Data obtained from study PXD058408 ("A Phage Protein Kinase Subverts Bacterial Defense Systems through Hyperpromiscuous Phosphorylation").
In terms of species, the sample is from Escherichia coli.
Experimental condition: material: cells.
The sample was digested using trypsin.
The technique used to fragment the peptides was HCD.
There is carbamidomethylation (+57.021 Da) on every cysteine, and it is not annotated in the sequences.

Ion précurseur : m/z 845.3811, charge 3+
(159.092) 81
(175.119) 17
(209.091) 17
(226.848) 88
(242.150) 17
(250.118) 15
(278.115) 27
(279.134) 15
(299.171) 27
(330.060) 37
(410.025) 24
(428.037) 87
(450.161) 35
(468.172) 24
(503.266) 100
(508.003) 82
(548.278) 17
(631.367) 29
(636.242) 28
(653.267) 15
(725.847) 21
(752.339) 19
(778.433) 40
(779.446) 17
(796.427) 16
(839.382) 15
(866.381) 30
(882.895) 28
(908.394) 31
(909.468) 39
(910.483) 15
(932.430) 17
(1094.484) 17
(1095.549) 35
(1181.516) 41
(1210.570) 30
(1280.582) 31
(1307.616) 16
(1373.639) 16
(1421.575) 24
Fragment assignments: 503.266 -> y5, 631.367 -> y6, 778.433 -> y7, 909.468 -> y8, 1095.549 -> y9, 548.278 -> y9²⁺, 1210.570 -> y10, 1373.639 -> y11, 882.895 -> y14²⁺, 932.430 -> y15²⁺, 209.091 -> b2-NH3, 468.172 -> b5-NH3, 653.267 -> b6-H2O, 752.339 -> b7-H2O, 866.381 -> b8-H2O, 1421.575 -> b12-H2O, 839.382 -> parent-H2O³⁺, 250.118 -> NY-CO internal, 278.115 -> NY internal, 159.092 -> immonium W
First choice: QPDGSWVNYNYDWMFKPGAMK - highly likely, 90%
Molecular formula: C117H160N28O32S2
Theoretical neutral mass: 2533.1195 Da
Intensity explained: 48%
Bond coverage: 9 of 20
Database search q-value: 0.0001
Species: Escherichia coli
Neutral mass: 2533.121 Da
Order taken from the database: Q1-W6, N8-N10, P17-K21